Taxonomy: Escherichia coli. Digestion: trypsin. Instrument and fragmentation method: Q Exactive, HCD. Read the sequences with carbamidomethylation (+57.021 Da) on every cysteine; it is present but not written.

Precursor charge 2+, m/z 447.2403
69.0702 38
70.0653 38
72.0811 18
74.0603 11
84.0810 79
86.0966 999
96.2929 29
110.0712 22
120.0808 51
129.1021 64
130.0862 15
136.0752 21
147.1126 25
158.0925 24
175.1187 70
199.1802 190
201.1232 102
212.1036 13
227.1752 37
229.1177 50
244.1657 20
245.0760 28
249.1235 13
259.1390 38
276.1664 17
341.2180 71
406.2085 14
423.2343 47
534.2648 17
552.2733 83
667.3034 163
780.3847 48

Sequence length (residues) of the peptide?
7 residues in total.

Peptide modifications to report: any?
None to report.

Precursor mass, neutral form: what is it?
The expression (m/z − 1.00728) × 2 evaluates to 892.466 Da.

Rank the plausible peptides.
ILDEFTR (0.99)

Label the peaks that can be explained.
175.1187 is y1, 276.1664 is y2, 423.2343 is y3, 552.2733 is y4, 667.3034 is y5, 780.3847 is y6, 227.1752 is b2, 158.0925 is y1-NH3, 259.1390 is y2-NH3, 406.2085 is y3-NH3, 534.2648 is y4-H2O, 199.1802 is a2, 201.1232 is int(LD-CO), 229.1177 is int(LD), 245.0760 is int(DE), 249.1235 is int(FT), 74.0603 is immonium T, 86.0966 is immonium L/I, 120.0808 is immonium F

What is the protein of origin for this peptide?
ATP-dependent RNA helicase RhlB (rhlB, Q8XAT4), residues 298 to 304.

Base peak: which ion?
m/z 86.0966 = immonium L/I; the immonium ion of leucine or isoleucine.

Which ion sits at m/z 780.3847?
The peak at m/z 780.3847 comes from y6, that is, the last 6 residues (LDEFTR), charge 1+.

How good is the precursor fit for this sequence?
Calc. m/z 447.2400, error +0.7 ppm.